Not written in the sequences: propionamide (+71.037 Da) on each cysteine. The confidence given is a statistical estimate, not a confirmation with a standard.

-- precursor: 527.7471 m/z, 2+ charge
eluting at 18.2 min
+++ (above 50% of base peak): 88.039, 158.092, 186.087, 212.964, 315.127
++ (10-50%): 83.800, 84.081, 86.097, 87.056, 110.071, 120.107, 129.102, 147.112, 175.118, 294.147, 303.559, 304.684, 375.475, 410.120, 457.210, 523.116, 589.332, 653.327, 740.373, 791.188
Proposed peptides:
1) NAESPVYM[+15.9949]K 0.99
Mods: oxidation on M8
Elemental formula: C45H71N11O16S
Monoisotopic mass: 1053.4801 Da
Precursor mass error: -0.4 ppm
Explained intensity: 57%
Protein match: Protein arginine methyltransferase NDUFAF7, mitochondrial (NDUFAF7, Q2KHV5)
Protein positions: 179-187
Organism: Bos taurus
Residues whose order the peaks leave open: N1-A2, P5-V6
Annotation: [(158.092, "a2"), (186.087, "b2"), (315.127, "b3"), (653.327, "y5"), (740.373, "y6"), (129.102, "y1-H2O"), (457.210, "y3"), (84.081, "K-NH3 immonium"), (87.056, "a1"), (147.112, "y1"), (589.332, "y5-CH4SO"), (294.147, "y2")]

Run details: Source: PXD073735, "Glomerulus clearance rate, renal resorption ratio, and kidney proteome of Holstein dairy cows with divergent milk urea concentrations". Taxon: Bos taurus. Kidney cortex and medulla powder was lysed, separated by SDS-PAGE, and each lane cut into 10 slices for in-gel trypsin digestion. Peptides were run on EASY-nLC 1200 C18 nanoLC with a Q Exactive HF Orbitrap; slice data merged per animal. Conditions of this sample: strain: German Holstein; material: kidney cortex and medulla; medium: total mixed ration, 15% crude protein. Cleaved with trypsin. Spectra from Q Exactive HF.